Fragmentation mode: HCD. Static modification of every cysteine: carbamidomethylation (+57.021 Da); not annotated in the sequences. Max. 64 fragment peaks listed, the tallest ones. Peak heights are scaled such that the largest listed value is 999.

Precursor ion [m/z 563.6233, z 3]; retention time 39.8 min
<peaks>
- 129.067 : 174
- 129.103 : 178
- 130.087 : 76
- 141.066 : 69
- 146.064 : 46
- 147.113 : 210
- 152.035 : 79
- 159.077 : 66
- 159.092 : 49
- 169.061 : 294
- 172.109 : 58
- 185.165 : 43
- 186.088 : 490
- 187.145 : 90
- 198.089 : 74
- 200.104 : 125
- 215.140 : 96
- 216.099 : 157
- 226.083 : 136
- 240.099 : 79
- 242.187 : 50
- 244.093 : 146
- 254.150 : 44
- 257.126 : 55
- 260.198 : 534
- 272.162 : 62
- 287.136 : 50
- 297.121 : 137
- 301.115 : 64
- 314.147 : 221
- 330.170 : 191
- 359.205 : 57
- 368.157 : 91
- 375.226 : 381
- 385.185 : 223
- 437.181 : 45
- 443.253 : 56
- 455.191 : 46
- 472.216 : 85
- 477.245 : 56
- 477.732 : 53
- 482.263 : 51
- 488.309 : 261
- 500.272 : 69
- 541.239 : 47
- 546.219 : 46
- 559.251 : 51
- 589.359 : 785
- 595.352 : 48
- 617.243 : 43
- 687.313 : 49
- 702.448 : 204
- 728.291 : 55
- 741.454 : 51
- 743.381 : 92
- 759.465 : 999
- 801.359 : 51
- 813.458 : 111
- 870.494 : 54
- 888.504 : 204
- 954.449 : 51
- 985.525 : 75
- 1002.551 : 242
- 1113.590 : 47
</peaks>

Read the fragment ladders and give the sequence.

Neutral precursor mass: 1687.848 Da, from m/z 563.6233 at charge 3+.

y ladder as read from the C-terminus, with water plus a proton (19.018) as the base:
y1 147.113: +128.095 = K
y2 260.198: +113.085 = L/I
y3 375.226: +115.028 = D
y4 488.309: +113.083 = L/I
y5 589.359: +101.050 = T
y6 702.448: +113.089 = L/I
y7 759.465: +57.017 = G
y8 888.504: +129.039 = E
y9 1002.551: +114.047 = N
MH+ exceeds the last y ion by 686.30, corresponding to a gap that this step does not resolve

Beginning at a proton (1.007), read the b ions from the N-terminus:
b2 186.088: +185.081 = maybe A + N, or G + Q; order not shown
b3 314.147: +128.059 = Q
b4 385.185: +71.038 = A
b5 472.216: +87.031 = S
b6 559.251: +87.035 = S
b7 687.313: +128.062 = Q
b8 801.359: +114.046 = N

Together the steps give (185.081 Da)QASSQNEGLTLDLK, with each open stretch written as its mass. Mass does not tell L from I, so L stands for either.

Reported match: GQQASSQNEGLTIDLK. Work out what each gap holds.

The gap of 185.081 is GQ, calculated 185.080.
The peptide's calculated mass is 1687.838 Da.

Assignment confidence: 99%
Identified fragments:
| m/z | ion |
|---|---|
| 129.103 | y1-H2O |
| 130.087 | y1-NH3 |
| 141.066 | internal AS-H2O |
| 147.113 | y1 |
| 159.077 | internal AS |
| 169.061 | b2-NH3 |
| 172.109 | internal QA-CO |
| 186.088 | b2 |
| 187.145 | internal LT-CO |
| 198.089 | internal SQ-H2O |
| 200.104 | internal QA |
| 215.140 | internal LT |
| 216.099 | internal SQ |
| 226.083 | internal NE-H2O |
| 242.187 | y2-H2O |
| 244.093 | internal NE |
| 254.150 | internal GLT-H2O |
| 257.126 | internal QQ |
| 260.198 | y2 |
| 272.162 | internal GLT |
| 287.136 | internal QAS |
| 297.121 | b3-NH3 |
| 301.115 | internal NEG |
| 314.147 | b3 |
| 330.170 | internal TID |
| 368.157 | b4-NH3 |
| 375.226 | y3 |
| 385.185 | b4 |
| 443.253 | internal LTID |
| 455.191 | b5-NH3 |
| 472.216 | b5 |
| 488.309 | y4 |
| 541.239 | b6-H2O |
| 559.251 | b6 |
| 589.359 | y5 |
| 687.313 | b7 |
| 702.448 | y6 |
| 741.454 | y7-H2O |
| 743.381 | y14-H2O++ |
| 759.465 | y7 |
| 801.359 | b8 |
| 870.494 | y8-H2O |
| 888.504 | y8 |
| 985.525 | y9-NH3 |
| 1002.551 | y9 |
| 1113.590 | y10-NH3 |